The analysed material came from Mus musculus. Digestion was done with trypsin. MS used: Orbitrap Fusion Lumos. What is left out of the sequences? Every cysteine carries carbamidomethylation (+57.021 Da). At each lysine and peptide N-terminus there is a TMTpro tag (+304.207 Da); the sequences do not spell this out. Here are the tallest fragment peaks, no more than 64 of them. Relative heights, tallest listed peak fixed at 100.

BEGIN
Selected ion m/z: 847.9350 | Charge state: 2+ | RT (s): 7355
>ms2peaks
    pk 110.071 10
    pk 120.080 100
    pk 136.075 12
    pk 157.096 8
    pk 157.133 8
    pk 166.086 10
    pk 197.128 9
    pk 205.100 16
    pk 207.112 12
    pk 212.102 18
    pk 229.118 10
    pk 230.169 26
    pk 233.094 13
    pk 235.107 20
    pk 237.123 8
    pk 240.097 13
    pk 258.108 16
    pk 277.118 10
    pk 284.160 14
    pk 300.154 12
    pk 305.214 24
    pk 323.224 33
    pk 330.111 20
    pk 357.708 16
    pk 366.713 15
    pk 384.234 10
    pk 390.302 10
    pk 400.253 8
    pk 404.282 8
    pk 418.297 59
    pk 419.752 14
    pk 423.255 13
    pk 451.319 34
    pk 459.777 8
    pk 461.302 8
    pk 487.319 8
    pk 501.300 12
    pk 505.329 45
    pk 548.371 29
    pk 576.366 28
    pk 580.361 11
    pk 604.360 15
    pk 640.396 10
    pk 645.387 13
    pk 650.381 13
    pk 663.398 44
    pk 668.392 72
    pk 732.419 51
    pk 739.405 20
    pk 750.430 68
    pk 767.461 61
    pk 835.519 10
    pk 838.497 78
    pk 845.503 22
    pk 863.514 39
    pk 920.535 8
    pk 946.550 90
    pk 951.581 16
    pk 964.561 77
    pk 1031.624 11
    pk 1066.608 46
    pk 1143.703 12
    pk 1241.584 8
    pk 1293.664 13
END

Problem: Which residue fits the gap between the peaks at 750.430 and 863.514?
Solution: The spacing of 113.084 matches leucine or isoleucine (L/I), whose residue mass is 113.084.

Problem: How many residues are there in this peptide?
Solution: Number of residues: 13.

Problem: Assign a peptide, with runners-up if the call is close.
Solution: LSASSLTMESFAF, probability 0.99

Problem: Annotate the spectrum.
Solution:
120.080,imm(F)
166.086,y1
205.100,int. TM-CO
207.112,int. SF-CO
233.094,int. TM
235.107,int. SF
237.123,y2
305.214,intact tag
390.302,a1
418.297,b1
487.319,b2-H2O
505.329,b2
548.371,a3
576.366,b3
645.387,b4-H2O
663.398,b4
732.419,b5-H2O
750.430,b5
835.519,a6
845.503,b6-H2O
863.514,b6
946.550,b7-H2O
964.561,b7
1293.664,b10-H2O